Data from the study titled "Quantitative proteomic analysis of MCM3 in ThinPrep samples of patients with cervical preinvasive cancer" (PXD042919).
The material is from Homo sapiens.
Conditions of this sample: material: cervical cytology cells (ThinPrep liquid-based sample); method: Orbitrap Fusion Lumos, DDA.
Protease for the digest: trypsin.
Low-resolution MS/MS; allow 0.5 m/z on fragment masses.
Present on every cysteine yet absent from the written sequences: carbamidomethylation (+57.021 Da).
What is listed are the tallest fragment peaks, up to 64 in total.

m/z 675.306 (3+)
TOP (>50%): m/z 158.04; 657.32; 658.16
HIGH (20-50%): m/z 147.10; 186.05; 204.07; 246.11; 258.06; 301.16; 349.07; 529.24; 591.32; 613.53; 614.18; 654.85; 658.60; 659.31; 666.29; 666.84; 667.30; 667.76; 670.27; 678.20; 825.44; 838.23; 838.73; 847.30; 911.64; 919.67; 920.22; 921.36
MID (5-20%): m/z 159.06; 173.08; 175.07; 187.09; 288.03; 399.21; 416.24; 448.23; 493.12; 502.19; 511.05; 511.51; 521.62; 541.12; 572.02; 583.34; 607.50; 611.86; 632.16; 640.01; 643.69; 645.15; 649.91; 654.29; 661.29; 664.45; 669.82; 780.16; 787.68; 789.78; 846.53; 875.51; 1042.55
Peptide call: NAYTEKSSTGCFSNKSDK, probability 99%
Modifications: only the fixed ones | Chemical formula: C83H130N24O33S | Calculated monoisotopic mass: 2022.8953 Da | Cleavages seen: 7 of 17 | From protein: Plakophilin-1 (PKP1, Q13835) | Position in protein: 503-520 | Precursor neutral mass: 2022.896 Da | Stretches of unproven order: N1-A2, Y3-T4, E5-T9, G10-C11, N14-D17
Peak labels: 147.10 [y1] | 591.32 [y5] | 678.20 [y6] | 825.44 [y7] | 1042.55 [y9] | 521.62 [y9^2+] | 787.68 [y14^2+] | 920.22 [y16^2+] | 186.05 [b2] | 661.29 [y6-NH3] | 158.04 [a2] | 175.07 [y3^2+ or b3^2+] | 349.07 [b3 or y3] | 838.23 [y15^2+ or b15^2+]